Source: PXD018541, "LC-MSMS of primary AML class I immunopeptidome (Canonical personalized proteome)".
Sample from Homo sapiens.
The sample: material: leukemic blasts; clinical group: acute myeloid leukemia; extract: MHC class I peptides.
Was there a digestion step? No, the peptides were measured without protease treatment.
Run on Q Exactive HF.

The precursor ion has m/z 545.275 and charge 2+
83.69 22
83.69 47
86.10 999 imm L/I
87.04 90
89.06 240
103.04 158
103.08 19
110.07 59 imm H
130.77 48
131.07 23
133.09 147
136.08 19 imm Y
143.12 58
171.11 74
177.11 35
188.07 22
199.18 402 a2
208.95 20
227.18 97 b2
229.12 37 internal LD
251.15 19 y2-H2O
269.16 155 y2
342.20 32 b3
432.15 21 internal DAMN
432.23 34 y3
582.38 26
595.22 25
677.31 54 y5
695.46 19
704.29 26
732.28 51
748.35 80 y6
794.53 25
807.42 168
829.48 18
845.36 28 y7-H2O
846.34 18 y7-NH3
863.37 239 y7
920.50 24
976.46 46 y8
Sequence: LLDAMNYHL
Conf.: secure, 99%
Modifications: none; Formula: C49H76N12O14S; Intensity explained: 63%; Backbone bonds with an ion: 6 of 8; Protein match: Kelch-like protein 14 (KLHL14, Q9P2G3); Protein's organism: Homo sapiens; Observed mass: 1088.535 Da; Residues whose order the peaks leave open: M5-N6, H8-L9